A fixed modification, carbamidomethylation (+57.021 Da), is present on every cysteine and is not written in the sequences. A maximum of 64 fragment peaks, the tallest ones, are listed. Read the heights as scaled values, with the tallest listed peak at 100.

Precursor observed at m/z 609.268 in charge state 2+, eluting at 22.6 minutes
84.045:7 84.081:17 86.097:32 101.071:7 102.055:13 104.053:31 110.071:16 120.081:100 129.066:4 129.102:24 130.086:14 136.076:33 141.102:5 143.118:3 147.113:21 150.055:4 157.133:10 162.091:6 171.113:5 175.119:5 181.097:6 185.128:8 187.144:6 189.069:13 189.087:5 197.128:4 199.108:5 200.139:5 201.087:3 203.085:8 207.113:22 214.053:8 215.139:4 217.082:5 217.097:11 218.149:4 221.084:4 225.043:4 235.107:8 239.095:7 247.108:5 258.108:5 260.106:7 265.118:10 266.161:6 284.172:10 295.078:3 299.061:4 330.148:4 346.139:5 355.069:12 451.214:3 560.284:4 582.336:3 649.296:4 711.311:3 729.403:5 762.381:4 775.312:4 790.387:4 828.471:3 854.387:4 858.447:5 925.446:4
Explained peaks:
- y1+, 147.11
- y2+, 284.17
- y4+, 560.28
- y6+, 854.39
- b2+, 235.11
- y1-H2O+, 129.10
- y1-NH3+, 130.09
- y2-H2O+, 266.16
- y6-CH4SO+, 790.39
- b2-H2O+, 217.10
- b3-H2O+, 346.14
- a2+, 207.11
- imm E-H2O, 84.05
- imm K-NH3, 84.08
- imm E, 102.06
- imm M, 104.05
- imm H, 110.07
- imm F, 120.08
Likeliest peptide: FSEFM[+15.9949]FEHK (secure, 99%)
Mods: oxidation on M5
Matched intensity: 51%
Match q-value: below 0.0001
From protein: Exported protein (VSAL_II0489, B6ERB2)
Residues: 292-300
Precursor neutral mass: 1216.521 Da
Apparently also in the isolation window: MGAEVFHNLAK, charge 2, m/z 608.81; its peaks: b2+ 189.07, y2+ 218.15, b3+ 260.11, y5+ 582.34, y6+ 729.40, y7+ 828.47

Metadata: The sample material stems from Aliivibrio salmonicida LFI1238. Experimental condition: strain: LFI1238; medium: minimal medium with 1% beta-chitin as sole carbon source; time: mid-exponential phase. The digesting enzyme was trypsin. Acquisition details: instrument Q Exactive, fragmentation HCD.